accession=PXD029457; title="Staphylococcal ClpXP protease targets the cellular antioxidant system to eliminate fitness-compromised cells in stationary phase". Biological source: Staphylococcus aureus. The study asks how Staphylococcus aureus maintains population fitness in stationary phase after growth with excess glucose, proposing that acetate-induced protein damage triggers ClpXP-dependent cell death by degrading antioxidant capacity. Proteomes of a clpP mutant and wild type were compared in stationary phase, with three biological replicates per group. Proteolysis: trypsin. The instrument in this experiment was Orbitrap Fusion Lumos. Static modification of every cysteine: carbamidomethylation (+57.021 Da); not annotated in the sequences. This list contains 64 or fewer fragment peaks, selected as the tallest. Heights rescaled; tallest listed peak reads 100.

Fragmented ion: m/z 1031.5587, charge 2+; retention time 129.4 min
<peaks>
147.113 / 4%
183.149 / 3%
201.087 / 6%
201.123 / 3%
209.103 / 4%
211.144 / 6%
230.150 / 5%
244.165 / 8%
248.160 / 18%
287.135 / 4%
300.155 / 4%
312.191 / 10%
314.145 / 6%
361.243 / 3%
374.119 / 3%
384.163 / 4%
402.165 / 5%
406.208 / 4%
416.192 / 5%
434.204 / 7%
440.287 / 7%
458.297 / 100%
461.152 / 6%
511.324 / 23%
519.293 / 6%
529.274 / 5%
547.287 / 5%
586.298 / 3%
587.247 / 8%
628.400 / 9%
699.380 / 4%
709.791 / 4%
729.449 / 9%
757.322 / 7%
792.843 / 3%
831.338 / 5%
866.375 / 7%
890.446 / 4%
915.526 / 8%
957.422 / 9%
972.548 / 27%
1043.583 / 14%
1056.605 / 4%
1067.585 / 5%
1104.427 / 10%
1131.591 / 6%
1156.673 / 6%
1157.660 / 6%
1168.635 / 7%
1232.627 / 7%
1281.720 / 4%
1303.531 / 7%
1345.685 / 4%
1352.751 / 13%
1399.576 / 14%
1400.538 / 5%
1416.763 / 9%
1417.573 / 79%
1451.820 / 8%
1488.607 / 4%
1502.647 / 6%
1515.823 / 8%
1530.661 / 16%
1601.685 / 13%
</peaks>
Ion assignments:
y1 147.113
y2 244.165
b4 287.135
a5 406.208
b5-H2O 416.192
b5 434.204
y5 511.324
a6 519.293
b6-H2O 529.274
b6 547.287
b8-H2O 699.380
y8 890.446
y11-CH4SO 1067.585
y11 1131.591
y12-CH4SO 1168.635
y12 1232.627
y13-CH4SO 1281.720
y14 1416.763
y15-CH4SO 1451.820
y15 1515.823
Leading candidate: TGAGFIVALTGAIMTM(+15.99)PGLPK, toss-up, 50% / TGAGFIVALTGAIM(+15.99)TMPGLPK, toss-up, 45%
Measured neutral mass: 2061.103 Da